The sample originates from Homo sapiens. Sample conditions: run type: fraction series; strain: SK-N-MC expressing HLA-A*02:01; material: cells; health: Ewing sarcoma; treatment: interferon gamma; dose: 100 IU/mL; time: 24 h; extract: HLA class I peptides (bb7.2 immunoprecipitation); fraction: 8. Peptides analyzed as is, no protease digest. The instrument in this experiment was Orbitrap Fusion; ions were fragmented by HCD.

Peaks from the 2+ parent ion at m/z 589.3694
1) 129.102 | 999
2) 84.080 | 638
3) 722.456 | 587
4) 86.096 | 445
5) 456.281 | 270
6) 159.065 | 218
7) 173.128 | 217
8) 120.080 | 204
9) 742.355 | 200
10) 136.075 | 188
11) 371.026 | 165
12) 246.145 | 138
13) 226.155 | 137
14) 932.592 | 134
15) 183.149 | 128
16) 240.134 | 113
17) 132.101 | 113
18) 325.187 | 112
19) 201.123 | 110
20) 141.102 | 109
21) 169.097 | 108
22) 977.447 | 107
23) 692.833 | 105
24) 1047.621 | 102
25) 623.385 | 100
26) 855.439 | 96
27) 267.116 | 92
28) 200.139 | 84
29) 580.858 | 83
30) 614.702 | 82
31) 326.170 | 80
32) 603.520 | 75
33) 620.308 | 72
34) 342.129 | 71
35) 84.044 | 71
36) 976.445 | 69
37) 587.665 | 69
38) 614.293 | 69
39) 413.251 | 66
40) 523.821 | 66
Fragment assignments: 84.080 imm K-NH3, 722.456 b7, 86.096 imm L/I, 456.281 y4, 246.145 y2, 932.592 b9, 132.101 y1, 325.187 int NPI, 623.385 b6, 580.858 p-NH3²⁺, 413.251 b4, 523.821 b10²⁺
Interpretation: KLGNPIVPLNI
Probability: 0.99
Precursor mass error: +1.0 ppm; Matched intensity: 40%; Cleavages seen: 5 of 10; Source protein: DNA-dependent protein kinase catalytic subunit (PRKDC, P78527); Location: 2132-2142; Precursor neutral mass: 1176.724 Da